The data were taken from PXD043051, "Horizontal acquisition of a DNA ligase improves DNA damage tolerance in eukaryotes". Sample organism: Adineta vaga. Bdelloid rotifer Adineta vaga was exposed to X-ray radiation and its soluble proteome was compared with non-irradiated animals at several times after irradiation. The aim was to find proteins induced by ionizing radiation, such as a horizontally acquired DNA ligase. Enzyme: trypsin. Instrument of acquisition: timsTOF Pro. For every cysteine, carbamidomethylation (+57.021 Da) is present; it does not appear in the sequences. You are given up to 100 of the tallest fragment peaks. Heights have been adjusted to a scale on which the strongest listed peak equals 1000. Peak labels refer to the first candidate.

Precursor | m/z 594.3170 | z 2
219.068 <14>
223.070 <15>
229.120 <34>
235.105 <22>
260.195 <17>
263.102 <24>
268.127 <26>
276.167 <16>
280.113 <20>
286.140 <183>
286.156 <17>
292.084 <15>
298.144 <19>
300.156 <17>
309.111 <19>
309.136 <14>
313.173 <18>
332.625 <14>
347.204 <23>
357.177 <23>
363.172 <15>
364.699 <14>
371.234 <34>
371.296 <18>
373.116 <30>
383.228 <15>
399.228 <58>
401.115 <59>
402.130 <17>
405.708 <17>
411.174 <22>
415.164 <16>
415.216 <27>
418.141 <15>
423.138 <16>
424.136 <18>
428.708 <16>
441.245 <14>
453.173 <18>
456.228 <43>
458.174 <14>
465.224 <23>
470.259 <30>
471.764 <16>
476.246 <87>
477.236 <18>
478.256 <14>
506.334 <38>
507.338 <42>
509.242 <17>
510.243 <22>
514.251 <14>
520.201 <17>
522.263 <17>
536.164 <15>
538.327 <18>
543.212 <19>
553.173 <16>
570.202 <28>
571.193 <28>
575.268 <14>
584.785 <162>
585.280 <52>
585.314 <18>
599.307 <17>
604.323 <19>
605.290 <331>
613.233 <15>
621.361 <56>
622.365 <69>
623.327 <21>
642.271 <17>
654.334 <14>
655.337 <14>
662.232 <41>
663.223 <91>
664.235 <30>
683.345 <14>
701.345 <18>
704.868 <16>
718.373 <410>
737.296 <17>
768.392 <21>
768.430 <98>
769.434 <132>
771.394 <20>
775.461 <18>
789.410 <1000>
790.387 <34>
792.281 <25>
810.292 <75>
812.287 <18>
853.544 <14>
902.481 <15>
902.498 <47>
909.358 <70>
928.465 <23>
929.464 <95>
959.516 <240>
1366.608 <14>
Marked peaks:
mz,ion
229.120,b2
268.127,b3-H2O
276.167,y2
286.140,b3
347.204,y3
399.228,b4
470.259,b5
476.246,y4
585.314,precursor-H2O++
605.290,y5
701.345,y6-NH3
718.373,y6
771.394,y7-H2O
789.410,y7
902.498,y8
959.516,y9
Top hit: DLGIALEEASR[Methyl] - likely; else DLGIALEE[Methyl]ASR - long shot
Localization is not certain.
Measured neutral mass: 1186.619 Da